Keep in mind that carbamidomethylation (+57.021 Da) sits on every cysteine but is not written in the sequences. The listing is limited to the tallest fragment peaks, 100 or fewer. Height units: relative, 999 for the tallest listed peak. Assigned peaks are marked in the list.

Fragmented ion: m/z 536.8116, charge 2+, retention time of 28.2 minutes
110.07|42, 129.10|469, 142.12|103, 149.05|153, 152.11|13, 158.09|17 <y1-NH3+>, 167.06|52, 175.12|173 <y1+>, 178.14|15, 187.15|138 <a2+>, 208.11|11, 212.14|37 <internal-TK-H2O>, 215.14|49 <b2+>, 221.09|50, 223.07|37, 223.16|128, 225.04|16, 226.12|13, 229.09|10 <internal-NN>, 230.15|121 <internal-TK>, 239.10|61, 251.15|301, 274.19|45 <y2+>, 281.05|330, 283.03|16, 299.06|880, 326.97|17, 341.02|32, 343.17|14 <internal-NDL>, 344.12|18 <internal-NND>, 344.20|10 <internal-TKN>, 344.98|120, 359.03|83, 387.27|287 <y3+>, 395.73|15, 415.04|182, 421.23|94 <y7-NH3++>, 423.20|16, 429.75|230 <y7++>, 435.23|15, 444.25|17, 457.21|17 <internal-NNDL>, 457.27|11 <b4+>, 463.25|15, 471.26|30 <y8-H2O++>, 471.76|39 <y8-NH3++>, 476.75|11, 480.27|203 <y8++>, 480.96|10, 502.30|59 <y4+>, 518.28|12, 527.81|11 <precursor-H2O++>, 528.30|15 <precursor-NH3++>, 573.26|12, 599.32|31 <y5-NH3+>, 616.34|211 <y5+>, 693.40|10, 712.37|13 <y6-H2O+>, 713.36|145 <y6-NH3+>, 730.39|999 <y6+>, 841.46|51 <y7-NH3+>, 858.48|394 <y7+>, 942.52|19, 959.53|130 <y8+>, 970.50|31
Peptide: ITKNNDLVR
Confidence: confident
Residues whose order the peaks leave open: none

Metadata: Sample species: Homo sapiens. Fragmented using HCD.